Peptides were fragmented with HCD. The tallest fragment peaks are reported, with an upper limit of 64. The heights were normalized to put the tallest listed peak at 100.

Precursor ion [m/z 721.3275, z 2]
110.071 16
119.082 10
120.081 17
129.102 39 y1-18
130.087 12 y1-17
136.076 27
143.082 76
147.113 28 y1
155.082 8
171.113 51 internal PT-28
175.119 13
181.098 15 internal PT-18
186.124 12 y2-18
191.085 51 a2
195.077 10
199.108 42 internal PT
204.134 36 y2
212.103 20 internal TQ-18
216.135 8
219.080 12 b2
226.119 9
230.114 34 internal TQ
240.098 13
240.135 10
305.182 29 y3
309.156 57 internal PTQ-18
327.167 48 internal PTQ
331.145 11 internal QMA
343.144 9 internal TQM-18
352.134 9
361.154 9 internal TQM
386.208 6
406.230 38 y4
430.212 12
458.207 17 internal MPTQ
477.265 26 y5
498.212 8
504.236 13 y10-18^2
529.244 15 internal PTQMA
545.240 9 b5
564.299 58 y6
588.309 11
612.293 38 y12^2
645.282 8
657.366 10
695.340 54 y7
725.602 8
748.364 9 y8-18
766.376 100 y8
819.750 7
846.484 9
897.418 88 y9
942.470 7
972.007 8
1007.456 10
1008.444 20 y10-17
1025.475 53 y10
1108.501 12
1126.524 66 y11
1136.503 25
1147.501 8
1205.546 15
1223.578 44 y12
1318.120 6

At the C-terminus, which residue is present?
Residue: lysine (K).

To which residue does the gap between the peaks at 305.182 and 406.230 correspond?
The observed gap, 101.048, agrees with the residue mass of threonine (T), 101.048.

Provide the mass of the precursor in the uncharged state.
(m/z − 1.00728) × 2 = 1440.640 Da.

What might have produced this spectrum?
SMPTQMAMSATTGK, high